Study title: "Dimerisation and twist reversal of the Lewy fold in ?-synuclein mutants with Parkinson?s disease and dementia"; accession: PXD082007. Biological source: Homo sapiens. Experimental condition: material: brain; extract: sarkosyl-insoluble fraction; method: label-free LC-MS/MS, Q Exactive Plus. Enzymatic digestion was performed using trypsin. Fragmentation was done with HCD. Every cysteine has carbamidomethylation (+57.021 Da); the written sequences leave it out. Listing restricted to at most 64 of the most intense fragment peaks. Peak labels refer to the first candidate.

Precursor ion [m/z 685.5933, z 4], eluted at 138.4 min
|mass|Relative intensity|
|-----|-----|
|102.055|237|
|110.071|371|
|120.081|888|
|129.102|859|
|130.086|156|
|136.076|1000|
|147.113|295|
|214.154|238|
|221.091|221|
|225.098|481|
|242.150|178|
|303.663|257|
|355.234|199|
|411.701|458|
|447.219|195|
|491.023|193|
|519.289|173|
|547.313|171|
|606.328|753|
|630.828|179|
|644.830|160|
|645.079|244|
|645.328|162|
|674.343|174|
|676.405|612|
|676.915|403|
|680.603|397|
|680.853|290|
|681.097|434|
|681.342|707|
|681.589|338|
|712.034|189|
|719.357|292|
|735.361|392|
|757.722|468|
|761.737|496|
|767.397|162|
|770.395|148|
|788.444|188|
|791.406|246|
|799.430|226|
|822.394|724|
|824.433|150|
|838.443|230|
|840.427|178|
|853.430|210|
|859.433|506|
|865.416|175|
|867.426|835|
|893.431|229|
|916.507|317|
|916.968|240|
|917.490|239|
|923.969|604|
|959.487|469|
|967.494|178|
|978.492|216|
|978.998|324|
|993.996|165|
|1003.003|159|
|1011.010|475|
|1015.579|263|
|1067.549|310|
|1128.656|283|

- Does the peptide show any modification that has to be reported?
  The answer is no.

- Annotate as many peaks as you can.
  147.113 [y1 +K], 519.289 [y4 +ERS], 303.663 [y5^2+ +S], 735.361 [y6 +E], 822.394 [y7 +S], 411.701 [y7^2+], 893.431 [y8 +A], 447.219 [y8^2+], 767.397 [y13^2+], 916.968 [y16^2+ +GEL], 967.494 [y17^2+ +T], 645.328 [y17^3+], 1011.010 [y18^2+ +S], 674.343 [y18^3+], 1067.549 [y19^2+ +L], 712.034 [y19^3+], 757.722 [y20^3+ +H], 791.406 [y21^3+ +T], 840.427 [y22^3+ +F], 859.433 [y23^3+ +G], 644.830 [y23^4+], 221.091 [b2 +YG], 719.357 [b6], 867.426 [b15^2+], 923.969 [b16^2+ +L], 959.487 [b17^2+ +A], 1003.003 [b18^2+ +S], 129.102 [y1-H2O], 130.086 [y1-NH3], 993.996 [b18-H2O^2+], 681.097 [p-H2O^4+], 681.342 [p-NH3^4+], 102.055 [imm. E], 110.071 [imm. H], 120.081 [imm. F], 136.076 [imm. Y], 645.079 [y23^4+ M+1], 681.589 [p-NH3^4+ M+1]

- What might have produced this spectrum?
  1) YGFTHLSTGELLREELASESERSK (prob. 99%)